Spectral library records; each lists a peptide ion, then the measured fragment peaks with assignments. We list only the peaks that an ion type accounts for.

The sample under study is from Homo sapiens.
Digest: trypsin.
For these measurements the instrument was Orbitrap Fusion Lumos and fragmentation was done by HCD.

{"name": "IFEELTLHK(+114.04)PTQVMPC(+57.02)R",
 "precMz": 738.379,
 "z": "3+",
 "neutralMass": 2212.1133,
 "ms2": [[233.164, 81, "a2"], [261.160, 48, "b2"], [277.116, 14, "int(FE)"], [406.159, 16, "int(FEE)"], [432.204, 35, "y3"], [491.252, 14, "a4"], [519.243, 14, "b4"], [563.247, 24, "y4"], [662.309, 30, "y5"], [684.337, 36, "y10²⁺"], [740.881, 20, "y11²⁺"], [790.364, 14, "y6"], [791.403, 38, "y12²⁺"], [791.903, 41, "y12²⁺ M+1"], [847.947, 30, "y13²⁺"], [912.461, 30, "y14²⁺"], [965.501, 23, "b8-H2O"], [967.987, 22, "y15-H2O²⁺"], [968.485, 38, "y15-NH3²⁺"], [976.987, 79, "y15²⁺"], [988.468, 100, "y8"], [1050.519, 57, "y16²⁺"], [1230.598, 24, "y9"]]}
Probability: 99%

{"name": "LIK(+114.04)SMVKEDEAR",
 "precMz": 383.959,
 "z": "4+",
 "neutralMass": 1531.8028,
 "ms2": [[175.119, 65, "y1"], [199.180, 84, "a2"], [246.156, 62, "y2"], [374.187, 40, "y6²⁺"], [375.196, 40, "y3"], [423.718, 26, "y7²⁺"], [490.231, 23, "y4"], [532.756, 40, "y9²⁺"], [619.269, 100, "y5"], [747.361, 79, "y6"]]}
Probability: 99%

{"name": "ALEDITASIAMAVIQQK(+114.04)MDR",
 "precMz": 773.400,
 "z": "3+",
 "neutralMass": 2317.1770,
 "ms2": [[157.132, 82, "a2"], [175.118, 16, "y1"], [185.127, 72, "b2"], [201.122, 14, "int(SI)"], [215.137, 9, "int(IT)"], [245.075, 20, "int(ED)"], [358.159, 20, "int(LED)"], [421.183, 13, "y3"], [429.196, 40, "b4"], [663.318, 24, "y4"], [791.380, 35, "y5"], [919.432, 93, "y6"], [1032.516, 100, "y7"], [1131.586, 60, "y8"], [1202.620, 77, "y9"], [1333.652, 71, "y10"], [1404.695, 77, "y11"], [1604.795, 14, "y13"]]}
Probability: 99%